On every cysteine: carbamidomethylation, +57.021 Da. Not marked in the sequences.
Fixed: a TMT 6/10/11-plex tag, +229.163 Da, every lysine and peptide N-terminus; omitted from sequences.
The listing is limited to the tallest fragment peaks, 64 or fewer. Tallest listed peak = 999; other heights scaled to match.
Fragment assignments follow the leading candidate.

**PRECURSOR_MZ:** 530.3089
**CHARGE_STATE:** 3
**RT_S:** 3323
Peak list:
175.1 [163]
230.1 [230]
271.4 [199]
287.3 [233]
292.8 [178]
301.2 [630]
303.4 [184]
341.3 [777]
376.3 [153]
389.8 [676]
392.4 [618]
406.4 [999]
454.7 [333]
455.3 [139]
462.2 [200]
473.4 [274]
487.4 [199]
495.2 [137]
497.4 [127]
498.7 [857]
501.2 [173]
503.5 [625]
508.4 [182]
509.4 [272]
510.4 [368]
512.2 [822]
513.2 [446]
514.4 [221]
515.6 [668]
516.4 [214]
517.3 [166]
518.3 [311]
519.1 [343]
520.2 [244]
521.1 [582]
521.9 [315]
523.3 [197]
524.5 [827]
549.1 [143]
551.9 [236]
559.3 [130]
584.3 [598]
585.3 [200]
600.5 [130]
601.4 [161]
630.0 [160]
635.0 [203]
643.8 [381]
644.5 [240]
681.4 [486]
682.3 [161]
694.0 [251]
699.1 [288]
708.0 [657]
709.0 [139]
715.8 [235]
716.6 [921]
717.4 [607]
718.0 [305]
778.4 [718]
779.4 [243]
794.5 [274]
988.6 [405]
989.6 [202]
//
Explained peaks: y1+ 175.1, y4+ 487.4, y5+ 584.3, y5++ 292.8, y6+ 681.4, y6++ 341.3, y7+ 778.4, y7++ 389.8, y9+ 988.6, y11++ 630.0, b3+ 601.4, b3++ 301.2, b5++ 406.4, b6++ 454.7, b7++ 503.5, b8++ 551.9, b9++ 600.5, b10++ 643.8, b11++ 708.0, b5-NH3+ 794.5, b10-H2O++ 635.0, b11-H2O++ 699.1, prec-H2O+++ 524.5, y5+ isotope 585.3, y6+ isotope 682.3, y7+ isotope 779.4, y9+ isotope 989.6
Candidate: TNRPLPPPPSQR - 99%
Chemical formula: C67[13C]4H118N21[15N]O19
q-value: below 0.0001
Protein: Rho GTPase-activating protein 32 (ARHGAP32, A7KAX9)
Organism: Homo sapiens
Neutral mass: 1587.905 Da
Order taken from the database: N2-R3, P4-L5

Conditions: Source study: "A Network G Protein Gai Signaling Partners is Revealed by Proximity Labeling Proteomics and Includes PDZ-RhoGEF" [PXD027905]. The sample was obtained from Homo sapiens. The proteins underwent trypsin digestion. The instrument in this experiment was Orbitrap Fusion; ions were fragmented by CID. Fragment masses are of low resolution, good to about 0.5 m/z.